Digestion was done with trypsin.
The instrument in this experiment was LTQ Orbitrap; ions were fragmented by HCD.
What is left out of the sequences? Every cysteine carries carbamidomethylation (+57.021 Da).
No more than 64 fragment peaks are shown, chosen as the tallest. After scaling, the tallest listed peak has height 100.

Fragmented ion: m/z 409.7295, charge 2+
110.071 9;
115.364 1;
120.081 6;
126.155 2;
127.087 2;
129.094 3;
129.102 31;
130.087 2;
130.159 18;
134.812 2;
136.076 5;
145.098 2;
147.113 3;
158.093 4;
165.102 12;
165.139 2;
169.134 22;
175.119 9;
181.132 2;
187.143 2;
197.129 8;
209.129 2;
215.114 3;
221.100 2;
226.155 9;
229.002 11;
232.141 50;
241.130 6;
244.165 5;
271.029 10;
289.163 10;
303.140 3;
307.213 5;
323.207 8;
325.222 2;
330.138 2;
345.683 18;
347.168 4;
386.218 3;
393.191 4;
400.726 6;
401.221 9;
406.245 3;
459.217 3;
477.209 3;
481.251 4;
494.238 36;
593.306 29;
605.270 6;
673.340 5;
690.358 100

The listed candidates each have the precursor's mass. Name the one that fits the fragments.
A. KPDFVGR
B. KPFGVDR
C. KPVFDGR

The answer is C.

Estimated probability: 0.99
Marked peaks:
  120.081 imm(F)
  158.093 y1-NH3
  169.134 int PV-CO
  175.119 y1
  197.129 int PV
  209.129 b2-NH3
  215.114 y2-NH3
  226.155 b2
  232.141 y2
  307.213 b3-H2O
  325.222 b3
  330.138 y3-NH3
  345.683 y6(2+)
  347.168 y3
  400.726 parent-H2O(2+)
  401.221 parent-NH3(2+)
  477.209 y4-NH3
  494.238 y4
  593.306 y5
  690.358 y6